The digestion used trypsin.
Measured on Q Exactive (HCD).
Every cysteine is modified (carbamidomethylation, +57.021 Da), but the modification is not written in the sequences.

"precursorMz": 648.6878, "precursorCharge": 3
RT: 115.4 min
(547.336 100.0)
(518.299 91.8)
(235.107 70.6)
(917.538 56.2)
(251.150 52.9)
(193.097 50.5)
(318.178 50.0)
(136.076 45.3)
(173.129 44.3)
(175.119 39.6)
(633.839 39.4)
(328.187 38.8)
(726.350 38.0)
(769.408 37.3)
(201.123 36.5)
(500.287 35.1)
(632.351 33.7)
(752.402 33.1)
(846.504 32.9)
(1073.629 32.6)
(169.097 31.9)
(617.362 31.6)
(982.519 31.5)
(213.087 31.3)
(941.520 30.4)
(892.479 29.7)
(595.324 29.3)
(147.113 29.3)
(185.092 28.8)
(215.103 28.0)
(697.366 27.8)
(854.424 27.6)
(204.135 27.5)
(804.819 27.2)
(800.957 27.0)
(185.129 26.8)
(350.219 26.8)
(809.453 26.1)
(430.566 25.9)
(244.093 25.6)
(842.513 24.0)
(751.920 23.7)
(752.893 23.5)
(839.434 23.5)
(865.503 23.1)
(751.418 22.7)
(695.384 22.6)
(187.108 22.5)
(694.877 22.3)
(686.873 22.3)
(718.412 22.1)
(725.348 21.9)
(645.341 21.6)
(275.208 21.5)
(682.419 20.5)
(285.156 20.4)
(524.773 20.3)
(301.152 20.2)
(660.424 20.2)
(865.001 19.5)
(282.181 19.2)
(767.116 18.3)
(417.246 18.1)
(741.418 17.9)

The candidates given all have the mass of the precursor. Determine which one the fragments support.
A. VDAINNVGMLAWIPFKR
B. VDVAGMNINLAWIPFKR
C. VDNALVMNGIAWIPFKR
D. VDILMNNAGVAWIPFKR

Candidate D. Matched b and y ions by option: 6 for A, 7 for B, 6 for C and 9 for D.

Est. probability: 99%
Assignments:
- 175.119: y1
- 187.108: a2
- 215.103: b2
- 328.187: b3
- 547.336: y4
- 660.424: y5
- 752.402: y13++
- 846.504: y6
- 917.538: y7
- 1073.629: y9